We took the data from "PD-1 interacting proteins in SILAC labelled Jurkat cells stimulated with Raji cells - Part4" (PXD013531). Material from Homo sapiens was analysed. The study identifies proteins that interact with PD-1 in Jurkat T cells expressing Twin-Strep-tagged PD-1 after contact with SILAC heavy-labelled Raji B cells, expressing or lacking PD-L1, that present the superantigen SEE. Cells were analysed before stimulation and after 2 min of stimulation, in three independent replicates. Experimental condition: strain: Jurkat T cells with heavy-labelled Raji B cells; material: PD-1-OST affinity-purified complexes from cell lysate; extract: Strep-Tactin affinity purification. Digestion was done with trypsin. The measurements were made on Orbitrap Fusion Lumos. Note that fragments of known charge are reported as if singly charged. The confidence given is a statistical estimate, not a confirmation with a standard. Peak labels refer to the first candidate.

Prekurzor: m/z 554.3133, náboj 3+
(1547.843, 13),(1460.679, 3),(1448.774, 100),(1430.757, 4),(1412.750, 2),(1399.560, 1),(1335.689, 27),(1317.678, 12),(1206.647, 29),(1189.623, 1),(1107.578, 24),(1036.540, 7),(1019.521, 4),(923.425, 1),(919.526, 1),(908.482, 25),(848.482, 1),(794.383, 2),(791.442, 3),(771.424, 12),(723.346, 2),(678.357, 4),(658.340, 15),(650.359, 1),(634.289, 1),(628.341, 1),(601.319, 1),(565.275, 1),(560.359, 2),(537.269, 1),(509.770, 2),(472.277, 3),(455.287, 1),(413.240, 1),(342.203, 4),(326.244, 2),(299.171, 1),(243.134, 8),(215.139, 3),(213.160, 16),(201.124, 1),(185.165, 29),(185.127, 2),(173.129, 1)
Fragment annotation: 1448.774 = y13, 1206.647 = y11, 185.165 = a2, 1335.689 = y12, 908.482 = y8, 1107.578 = y10, 213.160 = b2, 658.340 = y6, 1547.843 = y14, 771.424 = y7, 1317.678 = y12-H2O, 243.134 = internal LE, 1036.540 = y9, 1430.757 = y13-H2O, 342.203 = internal VLE, 1019.521 = y9-NH3, 472.277 = y4, 215.139 = internal LE-CO, 326.244 = b3, 185.127 = y1, 509.770 = y9-H2O²⁺, 601.319 = y5, 173.129 = internal TV-CO, 201.124 = internal TV, 413.240 = internal LEVA, 299.171 = internal VAQ, 455.287 = b4
Likeliest peptide: LVLEVAQHLGESTVR[+10.0083] (99%)
PTMs: a heavy SILAC label on R15
Calculated mass: 1659.9183 Da
Mass error: -0.2 ppm
Backbone bonds with an ion: 12 of 14
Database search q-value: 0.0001
Order not fixed by the main ion series: S12-V14